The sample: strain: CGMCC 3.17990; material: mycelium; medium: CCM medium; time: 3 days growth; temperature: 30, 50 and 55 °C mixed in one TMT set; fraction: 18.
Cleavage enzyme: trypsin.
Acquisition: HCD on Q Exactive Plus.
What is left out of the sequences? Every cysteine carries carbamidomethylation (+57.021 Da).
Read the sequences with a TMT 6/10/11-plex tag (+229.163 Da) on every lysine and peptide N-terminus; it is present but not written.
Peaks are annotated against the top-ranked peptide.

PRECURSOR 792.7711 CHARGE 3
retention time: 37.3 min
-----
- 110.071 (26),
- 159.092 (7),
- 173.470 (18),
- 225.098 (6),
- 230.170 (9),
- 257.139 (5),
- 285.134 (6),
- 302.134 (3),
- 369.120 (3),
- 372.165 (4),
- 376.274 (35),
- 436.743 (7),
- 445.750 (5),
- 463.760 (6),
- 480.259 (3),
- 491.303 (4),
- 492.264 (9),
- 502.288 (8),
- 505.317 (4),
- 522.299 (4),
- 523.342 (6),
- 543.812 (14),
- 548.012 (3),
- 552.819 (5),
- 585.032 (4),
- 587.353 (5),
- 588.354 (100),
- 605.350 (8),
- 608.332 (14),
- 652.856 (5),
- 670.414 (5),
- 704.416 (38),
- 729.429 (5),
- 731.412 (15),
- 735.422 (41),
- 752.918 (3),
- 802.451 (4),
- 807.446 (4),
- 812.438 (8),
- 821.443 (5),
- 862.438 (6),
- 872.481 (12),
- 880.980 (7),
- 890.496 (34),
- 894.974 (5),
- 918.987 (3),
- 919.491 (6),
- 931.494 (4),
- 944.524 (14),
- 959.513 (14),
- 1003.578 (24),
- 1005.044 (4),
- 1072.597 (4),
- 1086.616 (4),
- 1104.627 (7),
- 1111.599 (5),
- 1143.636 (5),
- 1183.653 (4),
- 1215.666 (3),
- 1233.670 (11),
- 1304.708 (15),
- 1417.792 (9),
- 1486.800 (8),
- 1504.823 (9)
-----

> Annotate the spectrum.
110.071 [immonium H] | 159.092 [immonium W] | 225.098 [int SH] | 230.170 [tag ion] | 257.139 [int HF-CO] | 285.134 [int HF] | 302.134 [int TEA] | 372.165 [int SHF] | 376.274 [y1+] | 436.743 [y5++] | 480.259 [y6++] | 491.303 [y2+] | 492.264 [b2+] | 588.354 [y3+] | 605.350 [b3+] | 704.416 [b4+] | 735.422 [y4+] | 812.438 [b12-H2O++] | 821.443 [b12++] | 872.481 [y5+] | 890.496 [b5+] | 894.974 [b13++] | 959.513 [y6+] | 1003.578 [b6+] | 1072.597 [y7+] | 1086.616 [b7-H2O+] | 1104.627 [b7+] | 1143.636 [y8+] | 1215.666 [b8-H2O+] | 1233.670 [b8+] | 1304.708 [b9+] | 1417.792 [b10+] | 1486.800 [y11+] | 1504.823 [b11+]

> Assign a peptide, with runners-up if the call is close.
FDIVWITEALSHFPDK
Confidence in the match: firm

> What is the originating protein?
Methyltransferase type 11 domain-containing protein (CTHT_0062290, G0SE37, Chaetomium thermophilum), residues 227 to 242.